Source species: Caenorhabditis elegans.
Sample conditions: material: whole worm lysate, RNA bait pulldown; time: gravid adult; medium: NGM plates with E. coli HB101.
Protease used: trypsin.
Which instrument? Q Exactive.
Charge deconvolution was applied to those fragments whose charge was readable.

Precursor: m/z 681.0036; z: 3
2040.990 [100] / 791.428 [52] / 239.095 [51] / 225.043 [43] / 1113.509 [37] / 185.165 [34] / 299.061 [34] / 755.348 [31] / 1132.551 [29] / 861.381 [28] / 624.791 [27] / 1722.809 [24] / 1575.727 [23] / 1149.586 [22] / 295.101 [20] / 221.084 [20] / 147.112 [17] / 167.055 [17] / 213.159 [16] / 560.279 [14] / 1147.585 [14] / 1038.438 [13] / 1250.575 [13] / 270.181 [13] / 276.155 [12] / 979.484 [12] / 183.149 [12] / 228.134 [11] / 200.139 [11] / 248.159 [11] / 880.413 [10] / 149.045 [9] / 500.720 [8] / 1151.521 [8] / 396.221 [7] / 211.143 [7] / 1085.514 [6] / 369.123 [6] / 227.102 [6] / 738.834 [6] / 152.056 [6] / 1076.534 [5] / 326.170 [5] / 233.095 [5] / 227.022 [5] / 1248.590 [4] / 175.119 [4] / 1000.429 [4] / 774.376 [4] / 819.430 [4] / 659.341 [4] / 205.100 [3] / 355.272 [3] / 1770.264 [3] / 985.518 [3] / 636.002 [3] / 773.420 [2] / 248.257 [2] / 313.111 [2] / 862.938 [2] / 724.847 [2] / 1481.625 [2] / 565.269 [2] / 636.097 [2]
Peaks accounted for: {"y1": 147.112, "y2": 248.159, "int. PEV": 326.170, "y7 2+": 396.221, "b8 2+": 500.720, "b12 2+": 738.834, "y7-H2O": 773.420, "y7": 791.428, "b8": 1000.429, "a9": 1085.514, "b9": 1113.509, "b10": 1250.575, "b13": 1575.727, "b14": 1722.809, "precursor": 2040.990}
ID: MWDRPNEALHPEVFATK
Conf.: 0.99
Calculated monoisotopic mass: 2039.9887 Da
Intensity explained: 34%
Backbone bonds with an ion: 8 of 16
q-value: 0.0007
From protein: Cytosolic carboxypeptidase 1 (ccpp-1, O76373)
Neutral mass: 2039.989 Da